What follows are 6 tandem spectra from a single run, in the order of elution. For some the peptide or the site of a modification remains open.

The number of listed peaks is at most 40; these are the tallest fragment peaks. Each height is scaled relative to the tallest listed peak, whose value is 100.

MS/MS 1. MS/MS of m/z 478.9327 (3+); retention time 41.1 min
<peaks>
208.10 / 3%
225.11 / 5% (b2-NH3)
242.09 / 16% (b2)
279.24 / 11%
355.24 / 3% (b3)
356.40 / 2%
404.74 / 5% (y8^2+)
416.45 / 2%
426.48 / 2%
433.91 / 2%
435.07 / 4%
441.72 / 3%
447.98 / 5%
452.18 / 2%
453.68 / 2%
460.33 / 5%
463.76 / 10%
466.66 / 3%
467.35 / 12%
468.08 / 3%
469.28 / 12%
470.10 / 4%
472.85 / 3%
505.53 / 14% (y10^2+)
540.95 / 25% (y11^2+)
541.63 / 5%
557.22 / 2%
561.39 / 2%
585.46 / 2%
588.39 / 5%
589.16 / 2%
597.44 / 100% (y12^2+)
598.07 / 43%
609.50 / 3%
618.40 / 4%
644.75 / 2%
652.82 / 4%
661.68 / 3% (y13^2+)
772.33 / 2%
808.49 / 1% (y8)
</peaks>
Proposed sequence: LQLANSPSAHALGR
P(correct): 0.99
Modified residues: none; Precursor neutral mass: 1433.776 Da

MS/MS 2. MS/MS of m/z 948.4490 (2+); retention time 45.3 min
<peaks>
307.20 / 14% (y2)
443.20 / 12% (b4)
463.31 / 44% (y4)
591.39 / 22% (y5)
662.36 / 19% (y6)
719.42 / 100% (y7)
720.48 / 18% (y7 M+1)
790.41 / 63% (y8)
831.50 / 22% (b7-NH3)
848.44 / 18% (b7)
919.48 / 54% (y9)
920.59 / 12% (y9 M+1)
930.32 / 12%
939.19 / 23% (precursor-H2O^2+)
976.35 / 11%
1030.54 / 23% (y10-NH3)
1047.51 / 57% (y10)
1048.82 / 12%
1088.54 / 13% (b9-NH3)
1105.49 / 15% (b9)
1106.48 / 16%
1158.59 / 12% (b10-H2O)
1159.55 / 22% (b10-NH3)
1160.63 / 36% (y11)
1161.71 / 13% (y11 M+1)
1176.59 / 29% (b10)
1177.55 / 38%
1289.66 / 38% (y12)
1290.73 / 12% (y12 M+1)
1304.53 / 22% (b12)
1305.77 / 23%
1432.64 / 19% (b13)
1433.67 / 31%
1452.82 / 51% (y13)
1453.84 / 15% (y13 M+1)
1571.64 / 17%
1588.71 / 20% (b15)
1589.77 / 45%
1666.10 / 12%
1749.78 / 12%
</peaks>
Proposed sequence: TQNVYELQEAGAQGVC[Carbamidomethyl]K isolated at M+1
P(correct): 0.90
Modified residues: carbamidomethylation on C16; Precursor neutral mass: 1894.883 Da (M+1 peak)

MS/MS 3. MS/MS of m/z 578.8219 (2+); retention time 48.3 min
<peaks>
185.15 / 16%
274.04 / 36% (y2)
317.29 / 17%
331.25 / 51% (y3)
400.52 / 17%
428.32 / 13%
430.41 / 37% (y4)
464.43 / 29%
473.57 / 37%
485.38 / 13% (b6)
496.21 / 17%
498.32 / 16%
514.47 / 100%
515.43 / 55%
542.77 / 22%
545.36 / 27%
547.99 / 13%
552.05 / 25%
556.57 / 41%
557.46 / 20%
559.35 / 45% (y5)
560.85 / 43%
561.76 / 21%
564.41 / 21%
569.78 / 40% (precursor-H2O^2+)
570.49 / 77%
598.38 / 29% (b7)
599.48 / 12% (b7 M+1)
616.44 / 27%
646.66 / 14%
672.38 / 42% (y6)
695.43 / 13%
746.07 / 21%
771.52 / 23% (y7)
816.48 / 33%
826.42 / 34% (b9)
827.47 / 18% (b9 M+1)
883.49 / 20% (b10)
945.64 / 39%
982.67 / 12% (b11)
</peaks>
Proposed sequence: GAAADVLEVGVR
P(correct): 0.99
Modified residues: none; Precursor neutral mass: 1155.629 Da

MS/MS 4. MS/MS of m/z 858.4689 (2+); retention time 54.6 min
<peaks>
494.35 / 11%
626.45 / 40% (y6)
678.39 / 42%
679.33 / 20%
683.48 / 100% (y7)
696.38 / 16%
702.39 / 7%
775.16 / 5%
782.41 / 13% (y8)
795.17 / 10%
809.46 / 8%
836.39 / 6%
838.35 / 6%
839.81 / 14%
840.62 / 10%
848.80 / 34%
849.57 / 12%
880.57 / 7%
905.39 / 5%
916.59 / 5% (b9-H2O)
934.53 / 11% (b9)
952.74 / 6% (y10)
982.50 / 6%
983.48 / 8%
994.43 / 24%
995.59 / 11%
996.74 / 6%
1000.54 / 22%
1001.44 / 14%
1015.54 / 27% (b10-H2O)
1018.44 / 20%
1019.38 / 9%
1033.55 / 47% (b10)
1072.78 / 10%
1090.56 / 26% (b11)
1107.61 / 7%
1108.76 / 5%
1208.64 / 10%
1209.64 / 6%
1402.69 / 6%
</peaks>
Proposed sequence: TFITAETGLVGPSPAVR
P(correct): 0.85
Modified residues: none; Precursor neutral mass: 1714.923 Da

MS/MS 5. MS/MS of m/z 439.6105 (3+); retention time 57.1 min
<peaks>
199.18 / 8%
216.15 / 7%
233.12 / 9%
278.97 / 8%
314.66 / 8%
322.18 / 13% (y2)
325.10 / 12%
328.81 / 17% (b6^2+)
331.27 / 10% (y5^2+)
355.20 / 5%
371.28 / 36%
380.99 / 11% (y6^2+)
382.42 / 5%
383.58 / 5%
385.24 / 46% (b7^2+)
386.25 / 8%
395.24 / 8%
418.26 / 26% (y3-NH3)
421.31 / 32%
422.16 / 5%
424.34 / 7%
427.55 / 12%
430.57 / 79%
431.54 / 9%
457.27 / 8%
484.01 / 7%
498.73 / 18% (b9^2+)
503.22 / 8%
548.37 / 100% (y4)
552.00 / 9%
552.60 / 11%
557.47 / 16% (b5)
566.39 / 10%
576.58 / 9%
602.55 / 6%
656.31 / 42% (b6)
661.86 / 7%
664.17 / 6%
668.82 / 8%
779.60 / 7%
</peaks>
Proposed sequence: KLAPM[Oxidation]VIILFR
P(correct): 0.95
Modified residues: oxidation on M5; Precursor neutral mass: 1315.810 Da

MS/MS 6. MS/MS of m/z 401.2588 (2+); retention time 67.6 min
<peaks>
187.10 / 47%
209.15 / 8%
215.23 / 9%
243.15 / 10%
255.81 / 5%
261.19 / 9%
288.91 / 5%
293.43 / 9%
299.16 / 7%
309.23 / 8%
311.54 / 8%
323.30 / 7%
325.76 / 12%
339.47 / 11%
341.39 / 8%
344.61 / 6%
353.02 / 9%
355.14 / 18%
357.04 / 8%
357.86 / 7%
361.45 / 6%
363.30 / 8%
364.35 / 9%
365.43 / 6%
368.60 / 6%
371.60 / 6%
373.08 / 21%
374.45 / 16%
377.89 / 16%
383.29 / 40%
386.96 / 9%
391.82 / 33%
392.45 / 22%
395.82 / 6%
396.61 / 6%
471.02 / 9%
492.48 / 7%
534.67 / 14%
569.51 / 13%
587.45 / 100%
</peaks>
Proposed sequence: not identified
Precursor neutral mass: 800.503 Da

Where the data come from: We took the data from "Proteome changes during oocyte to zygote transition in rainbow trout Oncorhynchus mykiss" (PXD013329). The origin of the sample is Oncorhynchus mykiss. Sample conditions: material: egg; extract: 1% SDS lysate, in-gel trypsin digest. The digesting enzyme was trypsin. Run on LTQ Orbitrap Elite, fragmented with CID. Fragment m/z values are accurate only to about 0.5.